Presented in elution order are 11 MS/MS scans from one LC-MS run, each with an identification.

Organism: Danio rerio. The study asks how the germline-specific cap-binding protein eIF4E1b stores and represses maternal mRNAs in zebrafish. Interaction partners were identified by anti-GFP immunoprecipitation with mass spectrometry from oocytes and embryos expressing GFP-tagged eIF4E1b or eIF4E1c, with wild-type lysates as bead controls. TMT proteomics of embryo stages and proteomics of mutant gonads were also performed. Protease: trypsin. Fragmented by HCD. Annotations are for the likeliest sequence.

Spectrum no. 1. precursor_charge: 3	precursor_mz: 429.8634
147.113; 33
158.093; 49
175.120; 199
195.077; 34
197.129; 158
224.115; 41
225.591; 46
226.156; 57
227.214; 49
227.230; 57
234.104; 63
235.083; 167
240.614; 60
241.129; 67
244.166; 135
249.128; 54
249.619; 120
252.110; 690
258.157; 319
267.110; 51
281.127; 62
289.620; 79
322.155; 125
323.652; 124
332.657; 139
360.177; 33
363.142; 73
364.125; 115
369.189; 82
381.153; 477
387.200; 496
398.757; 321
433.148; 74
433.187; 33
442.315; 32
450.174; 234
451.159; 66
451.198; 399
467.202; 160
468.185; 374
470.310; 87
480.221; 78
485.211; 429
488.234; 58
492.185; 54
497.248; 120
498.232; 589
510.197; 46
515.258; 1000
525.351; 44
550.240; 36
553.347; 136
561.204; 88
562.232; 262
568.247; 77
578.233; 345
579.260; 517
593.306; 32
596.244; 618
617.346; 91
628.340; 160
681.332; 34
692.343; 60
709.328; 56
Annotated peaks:
175.120,y1+
322.155,y2+
451.198,y3+
579.260,y4+
692.343,y5+
252.110,b2+
381.153,b3+
468.185,b4+
596.244,b5+
709.328,b6+
158.093,y1-NH3+
258.157,y2-CH4SO+
387.200,y3-CH4SO+
433.187,y3-H2O+
515.258,y4-CH4SO+
562.232,y4-NH3+
281.127,y4-H2O++
628.340,y5-CH4SO+
235.083,b2-NH3+
363.142,b3-H2O+
364.125,b3-NH3+
450.174,b4-H2O+
451.159,b4-NH3+
225.591,b4-H2O++
578.233,b5-H2O+
289.620,b5-H2O++
224.115,a2+
568.247,a5+
681.332,a6+
267.110,internal-HE
Proposed sequence: NHESQIQEM(ox)R
Assignment confidence: confident, 99%
Modifications: oxidation on M9; Organism: Danio rerio; Neutral mass: 1286.568 Da

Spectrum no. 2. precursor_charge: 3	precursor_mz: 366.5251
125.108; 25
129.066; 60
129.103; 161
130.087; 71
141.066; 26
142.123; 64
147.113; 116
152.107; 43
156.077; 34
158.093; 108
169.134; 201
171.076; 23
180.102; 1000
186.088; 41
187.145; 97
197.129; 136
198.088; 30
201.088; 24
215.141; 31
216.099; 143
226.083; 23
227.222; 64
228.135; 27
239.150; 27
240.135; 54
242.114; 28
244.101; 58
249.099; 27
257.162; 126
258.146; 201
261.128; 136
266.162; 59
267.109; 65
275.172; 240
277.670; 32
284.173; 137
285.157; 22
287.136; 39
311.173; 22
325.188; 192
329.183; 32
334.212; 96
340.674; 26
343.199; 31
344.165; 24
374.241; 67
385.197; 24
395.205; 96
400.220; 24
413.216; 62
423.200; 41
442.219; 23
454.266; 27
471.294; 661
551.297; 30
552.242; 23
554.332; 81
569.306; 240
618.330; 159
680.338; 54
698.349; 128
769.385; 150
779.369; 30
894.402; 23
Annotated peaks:
147.113,y1+
284.173,y2+
413.216,y3+
569.306,y5+
285.157,y5++
698.349,y6+
769.385,y7+
385.197,y7++
442.219,y8++
215.141,b2+
329.183,b3+
400.220,b4+
129.103,y1-H2O+
130.087,y1-NH3+
266.162,y2-H2O+
395.205,y3-H2O+
551.297,y5-H2O+
680.338,y6-H2O+
340.674,y6-H2O++
197.129,b2-H2O+
311.173,b3-H2O+
187.145,a2+
287.136,internal-TNA
423.200,internal-GVEH
Proposed sequence: LTNAEGVEHK
Assignment confidence: confident, 99%
Modifications: none; Organism: Danio rerio; Neutral mass: 1096.553 Da

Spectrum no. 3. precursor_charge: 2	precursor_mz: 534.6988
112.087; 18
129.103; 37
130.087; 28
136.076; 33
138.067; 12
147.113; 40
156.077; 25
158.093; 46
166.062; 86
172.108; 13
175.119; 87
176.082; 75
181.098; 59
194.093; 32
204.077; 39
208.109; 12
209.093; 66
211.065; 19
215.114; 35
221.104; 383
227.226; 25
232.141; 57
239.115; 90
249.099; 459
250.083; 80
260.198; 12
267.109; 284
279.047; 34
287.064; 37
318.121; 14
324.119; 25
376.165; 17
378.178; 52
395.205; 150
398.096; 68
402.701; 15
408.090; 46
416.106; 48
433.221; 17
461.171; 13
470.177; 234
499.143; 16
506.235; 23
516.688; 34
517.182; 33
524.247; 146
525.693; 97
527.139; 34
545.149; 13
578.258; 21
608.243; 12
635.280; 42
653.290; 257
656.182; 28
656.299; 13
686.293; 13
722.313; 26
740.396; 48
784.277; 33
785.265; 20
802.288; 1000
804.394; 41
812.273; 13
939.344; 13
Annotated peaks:
175.119,y1+
232.141,y2+
395.205,y3+
524.247,y4+
653.290,y5+
802.288,y6+
939.344,y7+
470.177,y7++
267.109,b2+
416.106,b3+
545.149,b4+
158.093,y1-NH3+
215.114,y2-NH3+
378.178,y3-NH3+
506.235,y4-H2O+
635.280,y5-H2O+
784.277,y6-H2O+
785.265,y6-NH3+
461.171,y7-H2O++
249.099,b2-H2O+
398.096,b3-H2O+
527.139,b4-H2O+
656.182,b5-H2O+
239.115,a2+
525.693,parent-H2O++
279.047,internal-C[+45.9877]E
287.064,internal-HC[+45.9877]
408.090,internal-C[+45.9877]EE
112.087,immonium R-NH3
136.076,immonium Y
Proposed sequence: EHC[+45.9877]EEYGR
Assignment confidence: fairly confident, 90%
Organism: Danio rerio; Neutral mass: 1067.383 Da

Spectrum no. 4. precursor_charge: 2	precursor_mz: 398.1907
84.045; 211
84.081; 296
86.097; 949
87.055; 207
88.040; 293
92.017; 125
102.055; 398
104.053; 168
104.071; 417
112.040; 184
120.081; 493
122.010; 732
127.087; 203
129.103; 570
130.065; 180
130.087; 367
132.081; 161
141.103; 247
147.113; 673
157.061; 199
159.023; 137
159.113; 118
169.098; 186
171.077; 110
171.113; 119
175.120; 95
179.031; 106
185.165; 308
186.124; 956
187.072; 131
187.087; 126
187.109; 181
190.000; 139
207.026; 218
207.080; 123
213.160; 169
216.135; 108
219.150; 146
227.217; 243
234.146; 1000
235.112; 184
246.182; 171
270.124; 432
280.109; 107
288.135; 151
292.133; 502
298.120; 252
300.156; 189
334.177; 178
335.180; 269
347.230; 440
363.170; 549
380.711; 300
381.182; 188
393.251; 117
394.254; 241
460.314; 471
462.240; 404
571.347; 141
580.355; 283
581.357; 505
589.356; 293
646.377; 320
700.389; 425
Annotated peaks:
147.113,y1+
234.146,y2+
347.230,y3+
460.314,y4+
589.356,y5+
646.377,y6+
207.026,b2+
129.103,y1-H2O+
130.087,y1-NH3+
216.135,y2-H2O+
571.347,y5-H2O+
122.010,a1+
179.031,a2+
300.156,internal-GEL
84.045,immonium E-H2O
84.081,immonium K-NH3
86.097,immonium L/I
102.055,immonium E
Proposed sequence: C[+45.9877]GELLSK
Assignment confidence: fairly confident, 90%
Organism: Danio rerio; Neutral mass: 794.367 Da

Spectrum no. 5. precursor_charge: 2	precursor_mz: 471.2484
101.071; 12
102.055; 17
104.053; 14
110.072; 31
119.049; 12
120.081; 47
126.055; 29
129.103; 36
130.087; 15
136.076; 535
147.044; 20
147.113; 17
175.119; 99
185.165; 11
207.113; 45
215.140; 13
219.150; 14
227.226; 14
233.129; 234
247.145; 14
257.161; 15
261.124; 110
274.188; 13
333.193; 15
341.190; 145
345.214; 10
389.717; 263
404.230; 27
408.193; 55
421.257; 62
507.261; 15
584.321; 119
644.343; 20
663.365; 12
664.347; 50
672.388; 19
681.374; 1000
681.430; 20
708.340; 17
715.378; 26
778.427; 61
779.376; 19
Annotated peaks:
175.119,y1+
274.188,y2+
421.257,y3+
584.321,y4+
681.374,y5+
341.190,y5++
778.427,y6+
389.717,y6++
261.124,b2+
257.161,y2-NH3+
404.230,y3-NH3+
664.347,y5-NH3+
233.129,a2+
219.150,internal-FV-CO
247.145,internal-FV
408.193,internal-PYF
507.261,internal-PYFV
120.081,immonium F
136.076,immonium Y
Proposed sequence: YPPYFVR
Assignment confidence: confident, 99%
Modifications: none; Organism: Danio rerio; Neutral mass: 940.482 Da

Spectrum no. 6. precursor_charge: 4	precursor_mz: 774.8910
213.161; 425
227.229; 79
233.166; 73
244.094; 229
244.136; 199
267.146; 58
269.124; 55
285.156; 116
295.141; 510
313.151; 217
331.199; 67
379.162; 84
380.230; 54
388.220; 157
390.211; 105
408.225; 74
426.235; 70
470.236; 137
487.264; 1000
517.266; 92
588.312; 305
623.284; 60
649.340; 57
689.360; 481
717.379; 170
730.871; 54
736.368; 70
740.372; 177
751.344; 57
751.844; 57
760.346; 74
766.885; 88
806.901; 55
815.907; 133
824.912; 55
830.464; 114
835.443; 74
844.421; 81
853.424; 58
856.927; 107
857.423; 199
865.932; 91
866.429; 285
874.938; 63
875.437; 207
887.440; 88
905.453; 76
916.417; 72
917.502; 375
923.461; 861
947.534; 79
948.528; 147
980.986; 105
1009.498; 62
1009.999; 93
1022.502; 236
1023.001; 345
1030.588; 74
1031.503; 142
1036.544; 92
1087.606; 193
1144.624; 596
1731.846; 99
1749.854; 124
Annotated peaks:
390.211,y4+
487.264,y5+
244.136,y5++
588.312,y6+
689.360,y7+
923.461,y9+
1036.544,y10+
213.161,b2+
947.534,b9+
874.938,b16++
470.236,y5-NH3+
905.453,y9-H2O+
766.885,y16-H2O++
815.907,b15-NH3++
1731.846,b16-NH3+
865.932,b16-H2O++
866.429,b16-NH3++
1022.502,b20-NH3++
313.151,internal-TPGG
426.235,internal-PGGTL
1023.001,b20-NH3++ isotope
Proposed sequence: VILNDAAHLPHDYSTTPGGTLFSTTPGGTR
Assignment confidence: fairly confident, 90%
Modifications: none; Organism: Danio rerio; Neutral mass: 3095.535 Da

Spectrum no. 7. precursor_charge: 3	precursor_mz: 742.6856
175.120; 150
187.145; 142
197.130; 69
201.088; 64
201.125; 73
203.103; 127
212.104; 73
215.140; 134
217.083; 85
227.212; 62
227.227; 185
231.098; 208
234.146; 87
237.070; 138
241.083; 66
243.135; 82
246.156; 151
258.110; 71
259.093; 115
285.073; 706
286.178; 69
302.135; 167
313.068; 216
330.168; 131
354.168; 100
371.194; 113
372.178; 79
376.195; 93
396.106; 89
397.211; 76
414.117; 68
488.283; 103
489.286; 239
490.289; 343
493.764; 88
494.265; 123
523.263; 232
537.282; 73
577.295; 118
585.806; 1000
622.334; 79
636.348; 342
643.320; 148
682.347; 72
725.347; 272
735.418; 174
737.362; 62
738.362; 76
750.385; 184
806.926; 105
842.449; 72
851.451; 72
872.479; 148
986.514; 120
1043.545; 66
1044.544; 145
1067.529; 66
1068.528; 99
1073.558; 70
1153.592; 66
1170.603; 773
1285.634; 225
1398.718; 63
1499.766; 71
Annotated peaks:
175.120,y1+
376.195,y3+
523.263,y4+
636.348,y5+
735.418,y6+
872.479,y7+
986.514,y8+
493.764,y8++
1073.558,y9+
537.282,y9++
1170.603,y10+
585.806,y10++
1285.634,y11+
643.320,y11++
1398.718,y12+
1499.766,y13+
750.385,y13++
806.926,y14++
842.449,y15++
313.068,b2+
414.117,b3+
1153.592,y10-NH3+
577.295,y10-NH3++
396.106,b3-H2O+
285.073,a2+
187.145,internal-LT-CO
197.130,internal-LT-H2O
201.088,internal-EA
203.103,internal-TE-CO
215.140,internal-LT
231.098,internal-TE
286.178,internal-ALT
302.135,internal-TEA
330.168,internal-TLD
Proposed sequence: C[+45.9877]YTEALTLDPSNHVLFSNR
Assignment confidence: fairly confident, 90%
Organism: Danio rerio; Neutral mass: 2225.035 Da

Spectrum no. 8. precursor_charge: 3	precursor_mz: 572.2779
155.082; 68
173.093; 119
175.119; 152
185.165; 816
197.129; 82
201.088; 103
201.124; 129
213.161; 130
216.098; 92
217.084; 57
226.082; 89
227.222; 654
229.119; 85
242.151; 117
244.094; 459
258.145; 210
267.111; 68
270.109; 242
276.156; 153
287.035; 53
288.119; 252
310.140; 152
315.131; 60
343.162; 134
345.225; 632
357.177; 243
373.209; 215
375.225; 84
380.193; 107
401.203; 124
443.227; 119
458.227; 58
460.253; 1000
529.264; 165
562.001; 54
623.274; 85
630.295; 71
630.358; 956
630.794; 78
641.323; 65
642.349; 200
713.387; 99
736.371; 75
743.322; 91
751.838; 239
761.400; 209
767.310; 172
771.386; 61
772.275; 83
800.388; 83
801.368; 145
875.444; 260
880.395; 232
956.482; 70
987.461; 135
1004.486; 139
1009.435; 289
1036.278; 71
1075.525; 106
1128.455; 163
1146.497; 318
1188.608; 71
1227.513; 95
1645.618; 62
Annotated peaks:
276.156,y2+
375.225,y3+
767.310,y6+
880.395,y7+
1009.435,y8+
1146.497,y9+
630.295,y10++
751.838,y12++
801.368,y13++
213.161,b2+
258.145,y2-H2O+
743.322,y12-NH3++
185.165,a2+
343.162,internal-VNE
357.177,internal-NEI
380.193,internal-EIH
630.794,y10++ isotope
Proposed sequence: LVNEIHELC[+45.9877]QDVEK
Assignment confidence: fairly confident, 90%
Organism: Danio rerio; Neutral mass: 1713.812 Da

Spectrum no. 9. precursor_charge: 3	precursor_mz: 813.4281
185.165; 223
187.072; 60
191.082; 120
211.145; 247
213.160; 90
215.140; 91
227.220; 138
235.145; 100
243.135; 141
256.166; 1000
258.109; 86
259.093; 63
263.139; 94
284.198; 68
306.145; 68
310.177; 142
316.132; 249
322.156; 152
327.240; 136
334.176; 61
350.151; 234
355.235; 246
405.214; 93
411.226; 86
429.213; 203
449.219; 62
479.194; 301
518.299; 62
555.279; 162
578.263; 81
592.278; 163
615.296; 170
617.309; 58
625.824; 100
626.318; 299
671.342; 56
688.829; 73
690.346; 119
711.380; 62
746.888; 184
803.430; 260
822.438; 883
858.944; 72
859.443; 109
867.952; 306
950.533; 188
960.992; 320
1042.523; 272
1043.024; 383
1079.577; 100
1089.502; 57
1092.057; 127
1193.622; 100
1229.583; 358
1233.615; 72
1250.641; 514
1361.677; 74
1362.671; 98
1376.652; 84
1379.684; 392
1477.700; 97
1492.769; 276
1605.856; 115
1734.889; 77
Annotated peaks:
310.177,y2+
411.226,y3+
555.279,y5+
626.318,y6+
822.438,y8+
950.533,y9+
1079.577,y10+
1193.622,y11+
1250.641,y12+
625.824,y12++
1379.684,y13+
690.346,y13++
1492.769,y14+
746.888,y14++
1605.856,y15+
803.430,y15++
1734.889,y16+
867.952,y16++
960.992,y17++
1042.523,y18++
1092.057,y19++
256.166,b3+
355.235,b4+
518.299,b5+
1233.615,y12-NH3+
617.309,y12-NH3++
1361.677,y13-H2O+
858.944,y16-H2O++
859.443,y16-NH3++
327.240,a4+
185.165,internal-IV-CO
187.072,internal-EG
213.160,internal-IV
215.140,internal-EL-CO
235.145,internal-VY-CO
243.135,internal-EL
263.139,internal-VY
284.198,internal-AIV
316.132,internal-WE
322.156,internal-YW-CO
350.151,internal-YW
429.213,internal-WEL
449.219,internal-VYW
479.194,internal-YWE
578.263,internal-VYWE
592.278,internal-YWEL
1043.024,y18++ isotope
1362.671,y13-H2O+ isotope
Proposed sequence: AAIVYWELLEGNEKPVAGSTYK
Assignment confidence: confident, 99%
Modifications: none; Organism: Danio rerio; Neutral mass: 2437.262 Da

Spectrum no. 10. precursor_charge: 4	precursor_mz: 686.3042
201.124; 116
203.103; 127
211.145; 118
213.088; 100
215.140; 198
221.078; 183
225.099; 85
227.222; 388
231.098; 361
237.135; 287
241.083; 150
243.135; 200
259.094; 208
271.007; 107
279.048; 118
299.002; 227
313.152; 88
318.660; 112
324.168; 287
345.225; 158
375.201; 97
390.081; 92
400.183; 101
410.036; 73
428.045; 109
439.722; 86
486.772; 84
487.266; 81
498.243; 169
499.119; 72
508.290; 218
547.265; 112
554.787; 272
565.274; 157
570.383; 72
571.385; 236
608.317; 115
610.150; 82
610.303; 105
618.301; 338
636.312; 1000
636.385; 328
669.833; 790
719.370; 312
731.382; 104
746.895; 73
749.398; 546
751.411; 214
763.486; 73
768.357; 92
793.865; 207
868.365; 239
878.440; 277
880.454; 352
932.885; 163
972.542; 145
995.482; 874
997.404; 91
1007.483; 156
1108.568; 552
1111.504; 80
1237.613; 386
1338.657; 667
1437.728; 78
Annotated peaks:
345.225,y3+
508.290,y4+
636.385,y5+
751.411,y6+
880.454,y7+
995.482,y8+
498.243,y8++
1108.568,y9+
554.787,y9++
1237.613,y10+
1338.657,y11+
669.833,y11++
1437.728,y12+
719.370,y12++
793.865,y13++
868.365,y14++
932.885,y15++
997.404,y16++
237.135,b2+
324.168,b3+
565.274,b6+
636.312,b7+
318.660,b7++
749.398,b8+
375.201,b8++
878.440,b9+
439.722,b9++
1007.483,b10+
610.303,y10-H2O++
547.265,b6-H2O+
618.301,b7-H2O+
731.382,b8-H2O+
608.317,a7+
201.124,internal-VT
203.103,internal-TE-CO
213.088,internal-TE-H2O
215.140,internal-LE-CO
225.099,internal-HS
231.098,internal-TE
241.083,internal-EE-H2O
243.135,internal-LE
259.094,internal-EE
271.007,internal-C[+45.9877]C[+45.9877]-CO
279.048,internal-EC[+45.9877]
299.002,internal-C[+45.9877]C[+45.9877]
313.152,internal-PSGA
410.036,internal-EC[+45.9877]C[+45.9877]-H2O
428.045,internal-EC[+45.9877]C[+45.9877]
499.119,internal-C[+45.9877]C[+45.9877]VT
Proposed sequence: VHSPSGALEEC[+45.9877]C[+45.9877]VTEIDEDKYAVR
Assignment confidence: fairly confident, 90%
Organism: Danio rerio; Neutral mass: 2741.188 Da

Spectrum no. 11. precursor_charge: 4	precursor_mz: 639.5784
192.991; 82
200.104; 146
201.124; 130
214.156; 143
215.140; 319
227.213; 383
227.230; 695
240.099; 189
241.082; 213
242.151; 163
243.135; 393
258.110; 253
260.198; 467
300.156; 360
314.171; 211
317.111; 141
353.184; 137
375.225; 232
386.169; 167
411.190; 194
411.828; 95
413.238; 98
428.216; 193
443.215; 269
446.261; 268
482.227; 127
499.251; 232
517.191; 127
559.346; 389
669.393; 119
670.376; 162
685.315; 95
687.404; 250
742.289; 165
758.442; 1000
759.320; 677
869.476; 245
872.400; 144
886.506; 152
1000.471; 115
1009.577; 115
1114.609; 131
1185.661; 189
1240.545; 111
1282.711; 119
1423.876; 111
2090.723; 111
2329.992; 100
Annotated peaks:
260.198,y2+
375.225,y3+
446.261,y4+
559.346,y5+
687.404,y6+
758.442,y7+
886.506,y8+
1114.609,y10+
1185.661,y11+
243.135,b2+
314.171,b3+
443.215,b4+
759.320,b7+
872.400,b8+
1000.471,b9+
669.393,y6-H2O+
670.376,y6-NH3+
869.476,y8-NH3+
742.289,b7-NH3+
1240.545,b11-NH3+
215.140,a2+
200.104,internal-QA
214.156,internal-LQ-CO
240.099,internal-QE-H2O
242.151,internal-LQ
258.110,internal-QE
300.156,internal-IAD
317.111,internal-SND
386.169,internal-QEQ
413.238,internal-IADL
428.216,internal-QIAD
499.251,internal-LQEQ
Proposed sequence: LEAESNDLQEQIADLQAQIADLK
Assignment confidence: confident, 99%
Modifications: none; Organism: Danio rerio; Neutral mass: 2554.284 Da